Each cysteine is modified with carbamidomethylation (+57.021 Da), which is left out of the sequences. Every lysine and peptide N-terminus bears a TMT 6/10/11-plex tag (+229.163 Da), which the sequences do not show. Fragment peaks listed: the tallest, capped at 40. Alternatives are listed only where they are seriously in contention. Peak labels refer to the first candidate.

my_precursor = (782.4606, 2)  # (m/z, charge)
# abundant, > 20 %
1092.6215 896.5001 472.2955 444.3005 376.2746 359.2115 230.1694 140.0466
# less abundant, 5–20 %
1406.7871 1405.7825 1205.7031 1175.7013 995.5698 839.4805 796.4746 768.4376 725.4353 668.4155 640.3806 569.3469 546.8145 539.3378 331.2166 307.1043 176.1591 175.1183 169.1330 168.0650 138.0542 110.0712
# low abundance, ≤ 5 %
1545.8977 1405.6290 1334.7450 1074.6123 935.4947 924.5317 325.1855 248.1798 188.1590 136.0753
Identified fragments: 376.27 is y1 +K | 539.34 is y2 +Y | 640.38 is y3 +T | 768.44 is y4 +Q | 839.48 is y5 +A | 896.50 is y6 +G | 995.57 is y7 +V | 1092.62 is y8 +P | 546.81 is y8²⁺ | 1205.70 is y9 +I | 359.21 is b1 +E | 472.30 is b2 +I | 569.35 is b3 +P | 668.42 is b4 +V | 725.44 is b5 +G | 796.47 is b6 +A | 924.53 is b7 +Q | 1074.61 is y8-H2O | 331.22 is a1 | 444.30 is a2 | 325.19 is internal-PVGA | 136.08 is Imm-Y | 230.17 is whole tag
What it could be:
1) EIPVGAQTYK, probability 0.99
Modifications: only the fixed ones
Chemical formula: C66[13C]8H120N14[15N]2O20
Calculated monoisotopic mass: 1562.9074 Da
Mass error: -0.5 ppm
Share of listed intensity explained: 78%
Species: Nematostella vectensis

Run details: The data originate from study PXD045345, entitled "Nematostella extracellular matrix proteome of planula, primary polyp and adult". This one is from Nematostella vectensis. Protein cleavage by trypsin. MS used: Q Exactive.